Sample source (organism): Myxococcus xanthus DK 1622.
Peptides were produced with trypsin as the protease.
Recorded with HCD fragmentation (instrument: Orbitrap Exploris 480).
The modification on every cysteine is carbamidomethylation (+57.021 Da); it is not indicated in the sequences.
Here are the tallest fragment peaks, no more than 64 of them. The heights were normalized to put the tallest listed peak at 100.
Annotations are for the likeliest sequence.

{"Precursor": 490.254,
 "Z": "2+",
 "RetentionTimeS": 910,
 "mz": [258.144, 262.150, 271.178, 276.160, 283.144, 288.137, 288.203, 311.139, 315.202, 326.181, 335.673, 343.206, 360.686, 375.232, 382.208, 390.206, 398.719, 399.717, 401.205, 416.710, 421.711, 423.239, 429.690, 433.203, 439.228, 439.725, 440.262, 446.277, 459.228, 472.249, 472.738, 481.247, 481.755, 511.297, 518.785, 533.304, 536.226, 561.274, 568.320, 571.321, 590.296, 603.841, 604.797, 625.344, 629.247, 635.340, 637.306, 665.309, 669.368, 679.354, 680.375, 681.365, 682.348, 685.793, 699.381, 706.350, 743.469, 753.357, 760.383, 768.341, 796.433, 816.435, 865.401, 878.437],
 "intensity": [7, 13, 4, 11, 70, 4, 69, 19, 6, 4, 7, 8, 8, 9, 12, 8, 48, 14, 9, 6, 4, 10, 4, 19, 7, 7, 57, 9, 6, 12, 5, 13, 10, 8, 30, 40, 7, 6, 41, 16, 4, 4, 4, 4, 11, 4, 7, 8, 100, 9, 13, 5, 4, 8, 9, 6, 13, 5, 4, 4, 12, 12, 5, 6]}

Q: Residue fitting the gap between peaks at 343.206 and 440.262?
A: A residue mass of 97.053, that of proline (P), matches the observed gap of 97.056.

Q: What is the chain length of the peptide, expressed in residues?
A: Its length is 9 residues.

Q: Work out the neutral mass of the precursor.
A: Neutral mass = 2 × (m/z − 1.00728) = 978.493 Da.

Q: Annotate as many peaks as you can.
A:
y_3 +PAR	343.21
y_4 +P	440.26
y_5 +A	511.30
y_6 +G	568.32
y_7 +T	669.37
y_8 +F	816.44
b_2 +YF	311.14
y_3-NH3	326.18
y_4-NH3	423.24
y_8-H2O++	399.72
a_2	283.14
parent-H2O++	481.25

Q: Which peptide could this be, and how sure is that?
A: YFTGAPPAR (near certain)